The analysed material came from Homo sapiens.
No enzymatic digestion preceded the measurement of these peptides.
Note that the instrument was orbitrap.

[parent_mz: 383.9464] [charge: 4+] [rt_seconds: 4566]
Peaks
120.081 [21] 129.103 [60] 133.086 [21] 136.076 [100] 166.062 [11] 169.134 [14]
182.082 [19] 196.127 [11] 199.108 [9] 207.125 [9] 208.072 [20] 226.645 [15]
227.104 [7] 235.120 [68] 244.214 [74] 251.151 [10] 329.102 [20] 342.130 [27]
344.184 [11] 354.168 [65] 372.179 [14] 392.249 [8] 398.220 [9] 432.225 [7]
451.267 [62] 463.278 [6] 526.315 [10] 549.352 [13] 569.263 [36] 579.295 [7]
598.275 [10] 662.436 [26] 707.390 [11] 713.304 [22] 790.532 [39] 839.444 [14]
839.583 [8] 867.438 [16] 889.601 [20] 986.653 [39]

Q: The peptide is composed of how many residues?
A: 12 residues in total.

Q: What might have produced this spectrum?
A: HPHPEDIKFHLY
Probability: 0.99

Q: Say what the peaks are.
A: 120.081 imm(F); 136.076 imm(Y); 182.082 y1; 207.125 a2; 235.120 b2; 342.130 internal PED; 344.184 a3; 354.168 b3-18; 372.179 b3; 398.220 internal FHL; 432.225 y3; 526.315 internal IKFH; 579.295 y4; 598.275 b5; 707.390 y5; 713.304 b6